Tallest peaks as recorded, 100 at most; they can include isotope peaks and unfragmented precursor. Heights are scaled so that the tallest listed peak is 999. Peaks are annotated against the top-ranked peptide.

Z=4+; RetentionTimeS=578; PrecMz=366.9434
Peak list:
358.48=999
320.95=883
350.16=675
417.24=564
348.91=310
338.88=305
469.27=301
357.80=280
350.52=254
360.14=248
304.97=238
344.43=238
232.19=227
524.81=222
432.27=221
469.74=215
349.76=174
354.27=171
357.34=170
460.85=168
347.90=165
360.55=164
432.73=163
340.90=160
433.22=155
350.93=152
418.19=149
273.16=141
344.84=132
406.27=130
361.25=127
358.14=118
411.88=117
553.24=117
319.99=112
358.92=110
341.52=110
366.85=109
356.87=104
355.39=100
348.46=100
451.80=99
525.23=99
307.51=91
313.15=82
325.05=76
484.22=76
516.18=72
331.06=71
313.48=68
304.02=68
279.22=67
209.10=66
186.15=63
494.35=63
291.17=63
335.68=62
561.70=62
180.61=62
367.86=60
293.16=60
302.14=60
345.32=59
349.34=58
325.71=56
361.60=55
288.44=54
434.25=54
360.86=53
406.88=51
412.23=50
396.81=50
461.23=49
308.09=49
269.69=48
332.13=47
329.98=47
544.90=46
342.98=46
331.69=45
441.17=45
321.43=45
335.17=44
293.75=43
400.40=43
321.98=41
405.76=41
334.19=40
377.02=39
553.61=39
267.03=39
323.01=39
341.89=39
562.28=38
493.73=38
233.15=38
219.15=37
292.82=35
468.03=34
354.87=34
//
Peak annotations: y2 +GR 232.19; y3 +Q 360.14; y4 +G 417.24; b9^2 432.27; b10^2 +G 460.85; b11^2 +Q 524.81; b4-H2O or b11^3 350.16; y4 13C 418.19
Best match: GGRPGRPGQGQGQGR, 99%
Modifications: none
Formula: C57H97N27O19
Intensity explained: 19%
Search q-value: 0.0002
Protein's organism: Bifidobacterium longum

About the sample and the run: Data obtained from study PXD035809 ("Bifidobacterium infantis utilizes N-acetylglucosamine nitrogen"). Species listed for the study: Bifidobacterium longum subsp. infantis and Bifidobacterium longum subsp. infantis ATCC 15697 = JCM 1222 = DSM 20088. Sample details: strain: ATCC 15697 (UMA 272); material: cells; medium: modified MRS with L-cysteine 0.03% only; time: mid-exponential phase. The protein sample was treated with trypsin for digestion. What were the spectra measured on? Orbitrap Fusion. Fragment tolerance: 0.5 m/z.